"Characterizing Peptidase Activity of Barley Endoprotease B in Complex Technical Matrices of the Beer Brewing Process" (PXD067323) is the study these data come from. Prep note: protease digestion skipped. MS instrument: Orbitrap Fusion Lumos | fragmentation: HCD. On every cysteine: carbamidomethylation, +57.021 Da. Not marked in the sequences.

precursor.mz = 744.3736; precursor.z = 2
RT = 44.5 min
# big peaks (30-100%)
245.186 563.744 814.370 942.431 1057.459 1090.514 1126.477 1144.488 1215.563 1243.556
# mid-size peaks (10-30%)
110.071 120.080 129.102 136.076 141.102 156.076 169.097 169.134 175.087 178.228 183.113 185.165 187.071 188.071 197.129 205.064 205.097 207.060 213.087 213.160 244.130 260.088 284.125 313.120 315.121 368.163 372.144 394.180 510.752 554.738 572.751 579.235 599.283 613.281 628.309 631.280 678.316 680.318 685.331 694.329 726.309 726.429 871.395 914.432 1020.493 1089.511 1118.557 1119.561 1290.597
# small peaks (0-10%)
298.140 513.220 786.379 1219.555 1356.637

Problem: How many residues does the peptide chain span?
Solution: Its length is 15 residues.

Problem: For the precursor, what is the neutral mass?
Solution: 1486.733 Da, from (m/z − 1.00728) × 2.

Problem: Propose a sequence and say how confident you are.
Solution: VRGEGEGEGADSVLL (confidence 99%)

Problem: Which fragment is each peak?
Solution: {"b13": 1243.556, "b12": 1144.488, "b12-18": 1126.477, "a13": 1215.563, "y2": 245.186, "b11": 1057.459, "b10": 942.431, "b8": 814.370, "b12-18^2": 563.744, "b9": 871.395, "b6": 628.309, "a10": 914.432, "b13-18^2": 613.281, "b7": 685.331, "internal-VL-28": 185.165, "internal-VL": 213.160, "b12^2": 572.751, "internal-GE": 187.071, "b14": 1356.637, "a8": 786.379}

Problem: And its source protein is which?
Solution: Phytocyanin domain-containing protein (LOC123440248, A0A8I6X3E8, Hordeum vulgare), residues 60 to 74; number of other genes with the same peptide: 1.

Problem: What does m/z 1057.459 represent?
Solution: The annotation at m/z 1057.459 is b11, which stands for the first 11 residues (VRGEGEGEGAD), charge 1+.